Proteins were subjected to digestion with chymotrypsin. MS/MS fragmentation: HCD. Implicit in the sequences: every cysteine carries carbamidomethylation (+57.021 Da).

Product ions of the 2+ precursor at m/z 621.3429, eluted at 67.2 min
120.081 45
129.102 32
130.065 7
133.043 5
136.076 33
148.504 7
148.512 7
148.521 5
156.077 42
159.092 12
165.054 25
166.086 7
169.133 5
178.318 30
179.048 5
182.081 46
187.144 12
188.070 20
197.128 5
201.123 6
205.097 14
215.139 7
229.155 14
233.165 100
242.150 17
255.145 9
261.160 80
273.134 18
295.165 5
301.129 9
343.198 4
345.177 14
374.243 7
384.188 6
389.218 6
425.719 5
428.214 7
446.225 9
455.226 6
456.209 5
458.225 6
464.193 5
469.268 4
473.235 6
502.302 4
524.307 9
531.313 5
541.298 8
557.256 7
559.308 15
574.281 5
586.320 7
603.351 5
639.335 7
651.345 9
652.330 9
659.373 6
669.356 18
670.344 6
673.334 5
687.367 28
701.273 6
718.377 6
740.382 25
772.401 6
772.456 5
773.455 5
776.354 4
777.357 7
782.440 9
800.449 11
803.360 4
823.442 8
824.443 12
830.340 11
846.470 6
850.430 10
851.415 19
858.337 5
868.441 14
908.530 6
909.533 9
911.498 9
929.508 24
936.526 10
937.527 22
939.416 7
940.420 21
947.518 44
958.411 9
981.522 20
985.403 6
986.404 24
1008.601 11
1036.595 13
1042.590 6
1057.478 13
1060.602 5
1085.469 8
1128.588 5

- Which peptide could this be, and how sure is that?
  LFIQTDKTIY
ID confidence: 99%

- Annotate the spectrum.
  * 182.081 = y1
* 295.165 = y2
* 524.307 = y4
* 639.335 = y5
* 740.382 = y6
* 868.441 = y7
* 981.522 = y8
* 1128.588 = y9
* 261.160 = b2
* 374.243 = b3
* 502.302 = b4
* 603.351 = b5
* 718.377 = b6
* 846.470 = b7
* 947.518 = b8
* 1060.602 = b9
* 850.430 = y7-18
* 851.415 = y7-17
* 425.719 = y7-18^2
* 586.320 = b5-17
* 929.508 = b8-18
* 1042.590 = b9-18
* 233.165 = a2
* 187.144 = int. TI-28
* 197.128 = int. TI-18
* 215.139 = int. TI
* 242.150 = int. IQ
* 343.198 = int. IQT
* 345.177 = int. TDK
* 389.218 = int. FIQ
* 446.225 = int. TDKT
* 458.225 = int. IQTD
* 473.235 = int. QTDK
* 120.081 = imm. F
* 136.076 = imm. Y